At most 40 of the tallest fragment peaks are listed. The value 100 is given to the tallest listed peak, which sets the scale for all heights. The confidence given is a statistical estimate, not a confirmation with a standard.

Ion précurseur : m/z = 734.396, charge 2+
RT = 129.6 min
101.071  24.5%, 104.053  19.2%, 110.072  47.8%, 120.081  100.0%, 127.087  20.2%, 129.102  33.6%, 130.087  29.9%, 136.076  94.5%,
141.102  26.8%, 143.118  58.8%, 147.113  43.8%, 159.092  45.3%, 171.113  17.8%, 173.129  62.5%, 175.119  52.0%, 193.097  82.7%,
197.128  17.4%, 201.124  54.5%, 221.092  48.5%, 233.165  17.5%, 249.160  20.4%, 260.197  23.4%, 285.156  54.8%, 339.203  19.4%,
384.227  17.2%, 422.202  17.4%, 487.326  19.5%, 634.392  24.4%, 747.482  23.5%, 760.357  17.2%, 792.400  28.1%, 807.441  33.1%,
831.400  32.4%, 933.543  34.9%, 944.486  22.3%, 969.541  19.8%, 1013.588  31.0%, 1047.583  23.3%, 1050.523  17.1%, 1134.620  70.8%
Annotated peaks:
F immonium 120.08
Y immonium 136.08
a2 193.10
y10 1134.62
internal-IS-CO 173.13
internal-IS 201.12
b2 221.09
y1 147.11
y8 933.54
y1-H2O 129.10
y1-NH3 130.09
Q immonium 101.07
y5 634.39
y6 747.48
y2 260.20
y9 1047.58
y4 487.33
Candidate: GYISNGELFQVLK - 0.99
Monoisotopic mass: 1466.7769 Da; Matched intensity: 55%; Cleavages seen: 9 of 12; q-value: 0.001; Protein's organism: Mus musculus

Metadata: Derived from Mus musculus. The digesting enzyme was trypsin. Instrument: Q Exactive Plus; fragmentation: HCD.